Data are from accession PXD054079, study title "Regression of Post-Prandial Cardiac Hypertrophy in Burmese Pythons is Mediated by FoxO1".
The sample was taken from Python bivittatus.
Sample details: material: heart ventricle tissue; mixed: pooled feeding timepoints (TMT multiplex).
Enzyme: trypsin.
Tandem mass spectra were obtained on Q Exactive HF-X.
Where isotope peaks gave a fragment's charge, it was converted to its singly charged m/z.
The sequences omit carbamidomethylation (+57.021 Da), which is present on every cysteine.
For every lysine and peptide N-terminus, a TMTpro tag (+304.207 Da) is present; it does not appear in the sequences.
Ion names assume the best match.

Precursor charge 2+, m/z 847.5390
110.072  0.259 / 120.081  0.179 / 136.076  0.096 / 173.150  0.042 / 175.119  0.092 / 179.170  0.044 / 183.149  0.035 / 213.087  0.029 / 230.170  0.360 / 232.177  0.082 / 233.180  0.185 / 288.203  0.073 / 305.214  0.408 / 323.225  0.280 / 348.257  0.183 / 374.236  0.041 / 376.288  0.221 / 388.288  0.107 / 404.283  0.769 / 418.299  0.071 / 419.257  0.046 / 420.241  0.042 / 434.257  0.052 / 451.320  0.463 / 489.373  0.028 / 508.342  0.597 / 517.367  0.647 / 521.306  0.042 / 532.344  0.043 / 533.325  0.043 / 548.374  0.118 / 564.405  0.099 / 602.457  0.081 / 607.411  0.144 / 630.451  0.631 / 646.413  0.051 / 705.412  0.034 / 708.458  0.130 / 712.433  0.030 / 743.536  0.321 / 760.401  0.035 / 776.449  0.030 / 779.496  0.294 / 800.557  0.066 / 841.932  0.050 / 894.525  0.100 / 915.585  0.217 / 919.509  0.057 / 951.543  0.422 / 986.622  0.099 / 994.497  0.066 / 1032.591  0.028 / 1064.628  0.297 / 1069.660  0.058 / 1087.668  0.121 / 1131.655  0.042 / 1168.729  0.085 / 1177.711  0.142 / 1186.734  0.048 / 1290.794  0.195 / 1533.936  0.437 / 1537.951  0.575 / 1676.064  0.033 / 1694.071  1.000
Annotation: {"y1 +K": 451.320, "y2 +G": 508.342, "y3 +V": 607.411, "y4 +T": 708.458, "y5 +A": 779.496, "y6 +D": 894.525, "y7 +G": 951.543, "y8 +I": 1064.628, "y9 +I": 1177.711, "y10 +L": 1290.794, "b1 +V": 404.283, "b2 +L": 517.367, "b3 +I": 630.451, "b4 +I": 743.536, "b5 +G": 800.557, "b6 +D": 915.585, "b7 +A": 986.622, "b8 +T": 1087.668, "b9 +V": 1186.734, "b8-18": 1069.660, "b9-18": 1168.729, "a1": 376.288, "a2": 489.373, "a3": 602.457, "p": 1694.071, "intact tag": 305.214}
Possible sequences:
- VLIIGDATVGK | 99%
Modified residues: only the fixed ones
Elemental formula: C65[13C]14H138N14[15N]4O21
Calculated mass: 1693.0635 Da
Backbone bonds with an ion: 10 of 10
Species: Python bivittatus